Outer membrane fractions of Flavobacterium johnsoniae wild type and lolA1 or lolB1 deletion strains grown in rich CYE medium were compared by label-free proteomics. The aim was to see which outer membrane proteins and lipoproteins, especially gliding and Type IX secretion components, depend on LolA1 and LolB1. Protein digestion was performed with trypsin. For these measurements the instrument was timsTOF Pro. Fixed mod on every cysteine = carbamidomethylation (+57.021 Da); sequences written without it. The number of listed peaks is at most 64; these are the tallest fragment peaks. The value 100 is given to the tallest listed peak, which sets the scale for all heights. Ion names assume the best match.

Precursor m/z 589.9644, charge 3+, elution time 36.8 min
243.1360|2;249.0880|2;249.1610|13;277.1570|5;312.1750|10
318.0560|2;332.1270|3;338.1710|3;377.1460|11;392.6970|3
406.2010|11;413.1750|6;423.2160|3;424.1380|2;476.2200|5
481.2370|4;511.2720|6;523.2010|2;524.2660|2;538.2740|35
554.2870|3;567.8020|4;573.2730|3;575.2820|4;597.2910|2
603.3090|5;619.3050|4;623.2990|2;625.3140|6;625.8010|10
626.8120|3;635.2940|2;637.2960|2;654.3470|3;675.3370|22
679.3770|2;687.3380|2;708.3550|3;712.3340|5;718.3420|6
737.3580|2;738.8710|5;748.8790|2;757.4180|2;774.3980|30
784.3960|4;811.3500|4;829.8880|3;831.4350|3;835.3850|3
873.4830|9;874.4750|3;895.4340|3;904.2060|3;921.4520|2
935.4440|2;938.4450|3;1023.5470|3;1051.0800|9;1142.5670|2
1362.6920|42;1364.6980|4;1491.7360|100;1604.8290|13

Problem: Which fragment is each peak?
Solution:
* 243.1360 = int. LE
* 249.1610 = a2
* 277.1570 = b2
* 312.1750 = y2
* 338.1710 = y5^2
* 377.1460 = int. DNF
* 406.2010 = b3
* 423.2160 = y3-H2O
* 476.2200 = int. DNFV
* 538.2740 = y4
* 567.8020 = y9^2
* 625.3140 = y10^2
* 675.3370 = y5
* 737.3580 = y12-H2O^2
* 774.3980 = y6
* 873.4830 = y7
* 895.4340 = b7
* 1362.6920 = y11
* 1491.7360 = y12
* 1604.8290 = y13

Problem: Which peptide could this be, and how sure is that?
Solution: YLEIDNFVVHPEHR [very strong, 99%]

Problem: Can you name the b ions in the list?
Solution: b2, b3 and b7.

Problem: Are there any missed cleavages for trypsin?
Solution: There are none.

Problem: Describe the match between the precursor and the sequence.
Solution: From the calculated m/z, 589.9653, an error of -1.5 ppm follows.